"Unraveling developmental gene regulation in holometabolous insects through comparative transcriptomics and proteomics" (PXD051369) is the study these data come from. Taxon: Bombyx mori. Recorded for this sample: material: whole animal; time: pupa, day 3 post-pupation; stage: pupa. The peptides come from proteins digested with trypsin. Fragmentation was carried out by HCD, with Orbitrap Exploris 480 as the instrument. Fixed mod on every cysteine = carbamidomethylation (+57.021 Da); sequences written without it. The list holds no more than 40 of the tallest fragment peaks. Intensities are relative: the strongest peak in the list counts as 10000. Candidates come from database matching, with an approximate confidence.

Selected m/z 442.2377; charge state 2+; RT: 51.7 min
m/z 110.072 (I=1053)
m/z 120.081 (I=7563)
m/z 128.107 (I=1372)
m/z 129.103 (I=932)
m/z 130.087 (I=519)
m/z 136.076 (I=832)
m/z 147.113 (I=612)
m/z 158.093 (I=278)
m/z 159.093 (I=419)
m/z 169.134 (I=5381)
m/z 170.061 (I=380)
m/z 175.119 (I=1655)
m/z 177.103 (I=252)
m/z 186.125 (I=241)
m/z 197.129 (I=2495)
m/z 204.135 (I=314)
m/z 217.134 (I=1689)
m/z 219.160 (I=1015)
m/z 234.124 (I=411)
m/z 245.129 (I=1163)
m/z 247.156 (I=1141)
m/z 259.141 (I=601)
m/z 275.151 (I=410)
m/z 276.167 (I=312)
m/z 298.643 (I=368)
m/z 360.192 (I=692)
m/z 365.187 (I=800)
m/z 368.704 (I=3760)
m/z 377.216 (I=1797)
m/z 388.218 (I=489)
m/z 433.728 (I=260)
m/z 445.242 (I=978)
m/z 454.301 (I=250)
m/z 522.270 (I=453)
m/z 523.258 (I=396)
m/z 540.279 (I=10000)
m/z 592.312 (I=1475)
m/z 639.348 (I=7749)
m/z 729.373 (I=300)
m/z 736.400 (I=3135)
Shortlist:
* FPVYTTR | 0.99
Theoretical neutral mass: 882.4600 Da; Precursor error: +1.0 ppm; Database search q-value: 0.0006; Order not shown by the fragments: none
Fragment matches: 120.081 = immonium F, 136.076 = immonium Y, 158.093 = y1-NH3, 169.134 = int. PV-CO, 175.119 = y1, 197.129 = int. PV, 217.134 = a2, 245.129 = b2, 259.141 = y2-NH3, 276.167 = y2, 360.192 = y3-NH3, 368.704 = y6^2+, 377.216 = y3, 433.728 = precursor-NH3^2+, 522.270 = y4-H2O, 523.258 = y4-NH3, 540.279 = y4, 639.348 = y5, 736.400 = y6